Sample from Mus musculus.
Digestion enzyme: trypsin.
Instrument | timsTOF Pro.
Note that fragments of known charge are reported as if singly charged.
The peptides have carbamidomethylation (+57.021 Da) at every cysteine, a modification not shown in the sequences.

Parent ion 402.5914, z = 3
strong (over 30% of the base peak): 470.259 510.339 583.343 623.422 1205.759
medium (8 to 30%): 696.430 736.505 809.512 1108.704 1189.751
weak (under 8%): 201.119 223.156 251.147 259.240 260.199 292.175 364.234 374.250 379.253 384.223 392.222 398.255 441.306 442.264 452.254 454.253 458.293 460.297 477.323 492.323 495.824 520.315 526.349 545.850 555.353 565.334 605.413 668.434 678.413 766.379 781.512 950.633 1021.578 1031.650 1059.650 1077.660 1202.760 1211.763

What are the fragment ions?
| m/z | ion |
|---|---|
| 1205.759 | p |
| 510.339 | y4 |
| 583.343 | b5 |
| 470.259 | b4 |
| 623.422 | y5 |
| 696.430 | b6 |
| 1108.704 | y9 |
| 736.505 | y6 |
| 809.512 | b7 |
| 565.334 | b5-H2O |
| 1059.650 | b9 |
| 364.234 | internal IIH |
| 678.413 | b6-H2O |
| 260.199 | y2 |
| 442.264 | a4 |
| 251.147 | internal IH |
| 950.633 | y7 |
| 545.850 | y9-H2O 2+ |
| 668.434 | a6 |
| 526.349 | y8 2+ |
| 441.306 | internal K[hydroxyisobutyryl]II |
| 223.156 | internal IH-CO |
| 292.175 | b5 2+ |
| 781.512 | a7 |

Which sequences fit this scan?
PGTK[hydroxyisobutyryl]IIIHLK
Estimated confidence: high